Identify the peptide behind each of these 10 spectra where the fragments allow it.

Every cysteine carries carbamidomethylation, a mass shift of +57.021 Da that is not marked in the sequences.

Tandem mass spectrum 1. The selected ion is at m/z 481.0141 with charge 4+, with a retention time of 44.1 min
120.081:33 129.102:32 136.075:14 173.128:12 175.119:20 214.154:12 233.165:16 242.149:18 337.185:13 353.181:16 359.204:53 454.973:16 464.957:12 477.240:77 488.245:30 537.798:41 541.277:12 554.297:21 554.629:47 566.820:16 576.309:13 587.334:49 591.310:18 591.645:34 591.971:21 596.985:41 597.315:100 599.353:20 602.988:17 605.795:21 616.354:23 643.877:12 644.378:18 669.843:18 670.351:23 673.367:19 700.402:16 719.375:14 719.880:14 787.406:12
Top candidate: IQQLVKEFFNGKEPSR with an M+1 precursor - 90%
Explained peaks:
359.204 y3
120.081 imm F
488.245 y4
670.351 y11(2+)+i
605.795 y10(2+)
175.119 y1
673.367 y6
669.843 y11(2+)
242.149 b2
602.988 y15(3+)
353.181 b3-17
719.880 y12(2+)+i
719.375 y12(2+)
337.185 y6(2+)
214.154 a2
787.406 y7
541.277 y9(2+)

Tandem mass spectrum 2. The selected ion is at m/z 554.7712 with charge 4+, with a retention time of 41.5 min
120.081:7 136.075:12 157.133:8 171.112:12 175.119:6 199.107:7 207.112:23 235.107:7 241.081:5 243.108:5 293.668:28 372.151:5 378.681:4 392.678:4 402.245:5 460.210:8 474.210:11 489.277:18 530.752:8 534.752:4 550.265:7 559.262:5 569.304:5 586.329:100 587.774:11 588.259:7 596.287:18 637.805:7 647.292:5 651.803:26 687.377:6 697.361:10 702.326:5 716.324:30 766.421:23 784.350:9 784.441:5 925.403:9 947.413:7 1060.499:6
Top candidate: SFFHQHYLGGQEPTPSNIR with an M+1 precursor - 90%
Explained peaks:
586.329 y5
716.324 b12(2+)
293.668 y5(2+)
651.803 b11(2+)
207.112 a2
766.421 y7-18
489.277 y4
136.075 imm Y
171.112 LG internal
587.774 b10(2+)
474.210 b7(2+)
784.350 b6
530.752 b8(2+)
947.413 b7
235.107 b2
120.081 imm F
199.107 PT internal
550.265 precursor-17(4+)
687.377 y6
175.119 y1
1060.499 b8
647.292 b5
569.304 y5-17
243.108 GGQ internal
559.262 b9(2+)
372.151 GGQE internal
402.245 y3
392.678 b6(2+)

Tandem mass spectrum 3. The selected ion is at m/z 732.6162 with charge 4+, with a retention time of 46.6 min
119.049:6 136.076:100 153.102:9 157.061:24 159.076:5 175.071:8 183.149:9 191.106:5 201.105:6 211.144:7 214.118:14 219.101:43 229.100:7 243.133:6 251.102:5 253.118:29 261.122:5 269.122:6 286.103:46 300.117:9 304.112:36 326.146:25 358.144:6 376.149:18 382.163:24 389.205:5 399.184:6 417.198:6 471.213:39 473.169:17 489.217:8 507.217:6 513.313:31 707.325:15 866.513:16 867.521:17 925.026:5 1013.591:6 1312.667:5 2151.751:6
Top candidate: SSEIPLPMEDSISTQPSDFPQKPIQR - 60%
Explained peaks:
286.103 b3-18
304.112 b3
513.313 y4
157.061 b2-18
473.169 PMED internal
866.513 y7
300.117 PSD internal
175.071 b2
358.144 PME internal
399.184 b4-18
1013.591 y8
417.198 b4
1312.667 y23(2+)
389.205 a4

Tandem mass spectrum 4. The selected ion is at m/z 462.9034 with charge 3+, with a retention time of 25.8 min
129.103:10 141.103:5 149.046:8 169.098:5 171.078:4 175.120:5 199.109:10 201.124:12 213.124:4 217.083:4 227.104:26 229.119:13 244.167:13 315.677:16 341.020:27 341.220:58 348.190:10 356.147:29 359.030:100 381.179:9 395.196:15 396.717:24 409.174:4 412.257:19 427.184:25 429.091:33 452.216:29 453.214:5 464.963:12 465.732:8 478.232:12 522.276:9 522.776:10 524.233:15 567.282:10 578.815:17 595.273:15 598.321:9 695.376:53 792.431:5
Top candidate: PAPEEAPPGEAPPK - 99%
Explained peaks:
341.220 y3
695.376 y7
452.216 PPGEA internal
356.147 PEE internal
427.184 APEE internal
396.717 y8(2+)
412.257 y4
395.196 b4
595.273 b6
524.233 b5
244.167 y2
567.282 a6
129.103 y1-18
348.190 y7(2+)
381.179 PPGE internal
598.321 y6
169.098 b2
141.103 a2
792.431 y8

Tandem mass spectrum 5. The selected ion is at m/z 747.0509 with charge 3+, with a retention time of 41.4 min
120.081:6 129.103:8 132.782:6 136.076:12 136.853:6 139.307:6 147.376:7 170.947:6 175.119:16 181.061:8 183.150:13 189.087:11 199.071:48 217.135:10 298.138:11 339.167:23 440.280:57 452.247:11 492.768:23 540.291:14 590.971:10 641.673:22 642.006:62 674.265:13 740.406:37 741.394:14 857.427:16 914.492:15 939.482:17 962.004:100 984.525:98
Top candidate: ESVPLDDQEKLPFTVVHER with an M+1 precursor - 90%
Explained peaks:
962.004 y16(2+)
984.525 y8
642.006 y16(3+)+i
199.071 b2-18
740.406 y6
492.768 y8(2+)
641.673 y16(3+)
175.119 y1
540.291 y4
189.087 a2
298.138 b3-18
120.081 imm F

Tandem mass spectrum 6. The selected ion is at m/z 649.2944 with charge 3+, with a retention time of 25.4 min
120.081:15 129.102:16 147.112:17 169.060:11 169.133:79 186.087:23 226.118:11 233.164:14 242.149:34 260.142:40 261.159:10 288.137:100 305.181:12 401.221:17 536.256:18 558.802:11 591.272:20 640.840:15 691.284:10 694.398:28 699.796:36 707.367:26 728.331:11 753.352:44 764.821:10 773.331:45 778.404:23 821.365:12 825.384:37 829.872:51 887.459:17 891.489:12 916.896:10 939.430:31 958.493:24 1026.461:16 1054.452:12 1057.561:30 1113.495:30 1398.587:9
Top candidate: (+43.01)-IMLFTNEDNPHGNDSAK - 99%
Explained peaks:
288.137 b2
829.872 y15(2+)
773.331 y14(2+)
260.142 a2
825.384 y8
699.796 y13(2+)
939.430 y9
591.272 y6
147.112 y1
401.221 b3
129.102 a1
120.081 imm F
233.164 LF-28 internal
1054.452 y10
305.181 y3
728.331 y7
261.159 LF internal
764.821 y14-17(2+)
691.284 y13-17(2+)
1398.587 y13

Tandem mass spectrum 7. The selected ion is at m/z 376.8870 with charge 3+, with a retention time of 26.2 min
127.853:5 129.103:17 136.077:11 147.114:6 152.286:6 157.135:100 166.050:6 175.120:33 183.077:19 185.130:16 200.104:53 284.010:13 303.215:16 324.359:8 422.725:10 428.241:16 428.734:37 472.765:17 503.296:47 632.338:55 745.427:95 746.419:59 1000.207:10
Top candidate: ALAQLEAEKR - 99%
Explained peaks:
157.135 a2
745.427 y6
632.338 y5
200.104 AQ internal
503.296 y4
428.734 y7-17(2+)
175.120 y1
472.765 y8(2+)
303.215 y2
428.241 y7-18(2+)
185.130 b2

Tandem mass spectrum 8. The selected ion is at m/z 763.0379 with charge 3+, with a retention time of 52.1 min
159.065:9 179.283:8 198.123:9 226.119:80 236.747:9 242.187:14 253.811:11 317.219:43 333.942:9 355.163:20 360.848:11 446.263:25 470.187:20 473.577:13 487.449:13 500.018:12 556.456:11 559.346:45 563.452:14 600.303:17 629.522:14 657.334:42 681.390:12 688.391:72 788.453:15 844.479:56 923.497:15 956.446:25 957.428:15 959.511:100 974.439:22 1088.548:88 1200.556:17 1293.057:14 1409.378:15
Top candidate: IKNEN(+0.98)TEGSPQEDGVELEGLK - 55%; or IKN(+0.98)ENTEGSPQEDGVELEGLK - 40%
The fragments leave the site open.
Explained peaks, taking the likeliest candidate:
959.511 y9
1088.548 y10
226.119 PQ internal
688.391 y6
844.479 y8
559.346 y5
317.219 y3
657.334 y12(2+)
446.263 y4
974.439 b9
470.187 PQED internal
355.163 PQE internal
600.303 b5
957.428 b9-17
242.187 b2
198.123 PQ-28 internal

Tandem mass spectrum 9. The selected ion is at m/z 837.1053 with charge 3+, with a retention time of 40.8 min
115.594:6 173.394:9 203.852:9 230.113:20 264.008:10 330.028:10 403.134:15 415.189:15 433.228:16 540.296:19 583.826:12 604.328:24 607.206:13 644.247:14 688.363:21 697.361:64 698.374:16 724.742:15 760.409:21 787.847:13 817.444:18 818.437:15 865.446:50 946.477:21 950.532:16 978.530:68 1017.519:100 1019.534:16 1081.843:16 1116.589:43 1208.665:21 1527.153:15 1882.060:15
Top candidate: SPRPTSAPAITQGQVAEGGVLDASAK with an M+1 precursor - 90%
Explained peaks:
1017.519 y11
978.530 b10
697.361 b7
865.446 b9
1116.589 y12
604.328 y6
688.363 b14-17(2+)
760.409 y8
946.477 y10
230.113 TQ internal
540.296 b11(2+)
817.444 y9
433.228 b9(2+)
415.189 TQGQ internal

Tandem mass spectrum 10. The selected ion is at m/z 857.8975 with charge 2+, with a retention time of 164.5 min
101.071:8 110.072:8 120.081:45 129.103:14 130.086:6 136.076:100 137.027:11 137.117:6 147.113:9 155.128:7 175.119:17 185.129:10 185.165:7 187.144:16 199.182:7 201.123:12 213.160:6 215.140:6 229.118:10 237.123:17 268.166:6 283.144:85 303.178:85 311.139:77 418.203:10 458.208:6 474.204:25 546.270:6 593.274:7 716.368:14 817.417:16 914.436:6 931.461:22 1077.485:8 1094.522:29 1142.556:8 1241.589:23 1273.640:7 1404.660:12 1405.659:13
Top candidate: YFYFYNTGLQN(+0.98)QR - 98%
Explained peaks:
136.076 imm Y
283.144 a2
303.178 y2
311.139 b2
120.081 imm F
1094.522 y9
474.204 b3
1241.589 y10
931.461 y8
175.119 y1
817.417 y7
716.368 y6
1405.659 y11+i
1404.660 y11
418.203 y3
101.071 imm Q
458.208 FYF internal
546.270 y4
914.436 y8-17

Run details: The origin of the sample is Homo sapiens. Proteolytic enzyme: trypsin. Fragmentation was carried out by HCD.